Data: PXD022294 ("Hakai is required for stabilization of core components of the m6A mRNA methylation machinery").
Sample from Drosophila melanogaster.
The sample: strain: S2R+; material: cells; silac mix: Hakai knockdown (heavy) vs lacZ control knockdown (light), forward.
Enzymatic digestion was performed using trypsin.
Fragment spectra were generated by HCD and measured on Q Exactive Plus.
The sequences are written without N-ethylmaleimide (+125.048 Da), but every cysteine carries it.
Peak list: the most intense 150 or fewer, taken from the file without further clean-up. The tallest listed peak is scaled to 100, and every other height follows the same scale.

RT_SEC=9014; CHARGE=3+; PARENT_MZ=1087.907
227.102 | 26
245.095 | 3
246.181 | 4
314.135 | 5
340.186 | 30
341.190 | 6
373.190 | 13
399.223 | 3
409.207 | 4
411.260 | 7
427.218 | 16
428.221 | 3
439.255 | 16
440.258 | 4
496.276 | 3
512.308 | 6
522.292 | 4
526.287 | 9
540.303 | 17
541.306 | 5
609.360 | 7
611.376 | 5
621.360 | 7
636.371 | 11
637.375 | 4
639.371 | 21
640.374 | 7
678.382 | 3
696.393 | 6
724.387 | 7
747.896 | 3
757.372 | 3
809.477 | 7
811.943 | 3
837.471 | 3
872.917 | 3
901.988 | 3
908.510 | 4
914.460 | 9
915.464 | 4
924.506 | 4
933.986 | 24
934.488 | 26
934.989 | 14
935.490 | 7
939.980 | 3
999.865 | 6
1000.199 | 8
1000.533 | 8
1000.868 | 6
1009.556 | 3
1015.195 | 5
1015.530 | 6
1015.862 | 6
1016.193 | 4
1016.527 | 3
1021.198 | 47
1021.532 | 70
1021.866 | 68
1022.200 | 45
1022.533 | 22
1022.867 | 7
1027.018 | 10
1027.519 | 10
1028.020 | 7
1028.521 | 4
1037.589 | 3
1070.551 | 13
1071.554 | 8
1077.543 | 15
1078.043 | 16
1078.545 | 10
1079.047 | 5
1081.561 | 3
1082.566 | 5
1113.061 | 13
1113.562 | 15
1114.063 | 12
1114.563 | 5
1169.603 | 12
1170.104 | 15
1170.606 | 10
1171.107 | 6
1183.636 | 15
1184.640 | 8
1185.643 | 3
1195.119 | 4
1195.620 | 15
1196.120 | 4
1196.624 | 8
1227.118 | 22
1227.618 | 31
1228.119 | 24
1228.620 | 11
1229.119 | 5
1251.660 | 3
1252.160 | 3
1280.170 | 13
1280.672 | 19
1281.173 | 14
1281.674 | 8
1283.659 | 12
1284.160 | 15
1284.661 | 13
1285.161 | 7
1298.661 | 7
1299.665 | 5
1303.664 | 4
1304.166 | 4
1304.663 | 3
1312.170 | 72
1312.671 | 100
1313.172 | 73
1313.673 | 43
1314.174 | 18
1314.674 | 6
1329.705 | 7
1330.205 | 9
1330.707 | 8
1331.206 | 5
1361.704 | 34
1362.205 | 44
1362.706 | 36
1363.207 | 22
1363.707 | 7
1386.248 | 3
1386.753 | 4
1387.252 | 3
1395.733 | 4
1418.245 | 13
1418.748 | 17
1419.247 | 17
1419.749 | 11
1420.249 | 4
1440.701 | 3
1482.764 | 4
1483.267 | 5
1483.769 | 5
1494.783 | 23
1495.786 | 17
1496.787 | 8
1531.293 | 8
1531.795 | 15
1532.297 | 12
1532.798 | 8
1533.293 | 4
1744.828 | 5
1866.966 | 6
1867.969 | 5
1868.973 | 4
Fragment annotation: 246.181: y(2), 636.371: y(5), 914.460: y(7), 1070.551: y(9), 1183.636: y(10), 1298.661: y(11), 1494.783: y(13), 747.896: y(13)++, 811.943: y(14)++, 1866.966: y(16), 933.986: y(16)++, 1027.018: y(18)++, 1077.543: y(19)++, 1113.061: y(20)++, 1169.603: y(21)++, 1227.118: y(22)++, 1283.659: y(23)++, 1312.170: y(24)++, 1361.704: y(25)++, 1418.245: y(26)++, 1482.764: y(27)++, 1531.293: y(28)++, 1021.198: y(28)+++, 427.218: b(4), 540.303: b(5), 639.371: b(6), 696.393: b(7), 809.477: b(8), 924.506: b(9), 1037.589: b(10), 1395.733: b(14), 901.988: y(16)-CH4SO++, 1195.119: y(22)-CH4SO++, 1251.660: y(23)-CH4SO++, 1280.170: y(24)-CH4SO++, 1329.705: y(25)-CH4SO++, 1386.248: y(26)-CH4SO++, 409.207: b(4)-H2O, 522.292: b(5)-H2O, 621.360: b(6)-H2O, 678.382: b(7)-H2O, 399.223: a(4), 512.308: a(5), 611.376: a(6), 227.102: int. PE, 245.095: int. PM[Oxidation], 314.135: int. SPE, 340.186: int. PEL, 373.190: int. PM[Oxidation]K, 439.255: int. PELV, 496.276: int. PELVG, 609.360: int. PELVGL, 341.190: int. PEL M+1, 428.221: b(4) M+1, 440.258: int. PELV M+1, 541.306: b(5) M+1, 637.375: y(5) M+1, 640.374: b(6) M+1, 915.464: y(7) M+1, 934.488: y(16)++ M+1, 934.989: y(16)++ M+2, 935.490: y(16)++ M+3, 1021.532: y(28)+++ M+1, 1021.866: y(28)+++ M+2, 1022.200: y(28)+++ M+3, 1027.519: y(18)++ M+1, 1028.020: y(18)++ M+2, 1028.521: y(18)++ M+3, 1071.554: y(9) M+1, 1078.043: y(19)++ M+1, 1078.545: y(19)++ M+2, 1079.047: y(19)++ M+3, 1113.562: y(20)++ M+1, 1114.063: y(20)++ M+2, 1114.563: y(20)++ M+3, 1170.104: y(21)++ M+1, 1170.606: y(21)++ M+2, 1171.107: y(21)++ M+3, 1184.640: y(10) M+1, 1185.643: y(10) M+2, 1227.618: y(22)++ M+1, 1228.119: y(22)++ M+2, 1228.620: y(22)++ M+3, 1252.160: y(23)-CH4SO++ M+1, 1280.672: y(24)-CH4SO++ M+1, 1281.173: y(24)-CH4SO++ M+2, 1281.674: y(24)-CH4SO++ M+3, 1284.160: y(23)++ M+1, 1284.661: y(23)++ M+2, 1285.161: y(23)++ M+3, 1299.665: y(11) M+1, 1312.671: y(24)++ M+1, 1313.172: y(24)++ M+2, 1313.673: y(24)++ M+3, 1330.205: y(25)-CH4SO++ M+1, 1330.707: y(25)-CH4SO++ M+2, 1331.206: y(25)-CH4SO++ M+3, 1362.205: y(25)++ M+1, 1362.706: y(25)++ M+2, 1363.207: y(25)++ M+3, 1386.753: y(26)-CH4SO++ M+1, 1387.252: y(26)-CH4SO++ M+2, 1418.748: y(26)++ M+1, 1419.247: y(26)++ M+2, 1419.749: y(26)++ M+3, 1483.267: y(27)++ M+1, 1483.769: y(27)++ M+2, 1495.786: y(13) M+1, 1496.787: y(13) M+2, 1531.795: y(28)++ M+1, 1532.297: y(28)++ M+2, 1532.798: y(28)++ M+3, 1867.969: y(16) M+1, 1868.973: y(16) M+2
Candidates, best first: {"LSPELVGLDLATGEPM[Oxidation]KPVDLGVYDNYIVK": 0.99}
Modified residues: oxidation on M16
Calculated mass: 3260.6890 Da
Share of listed intensity explained: 88%
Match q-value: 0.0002
Species: Drosophila melanogaster
Measured neutral mass: 3260.699 Da
Order not shown by the fragments: L1-S2, G13-E14, P15-M16, P18-V19, G22-V23, Y24-D25, N26-I28, V29-K30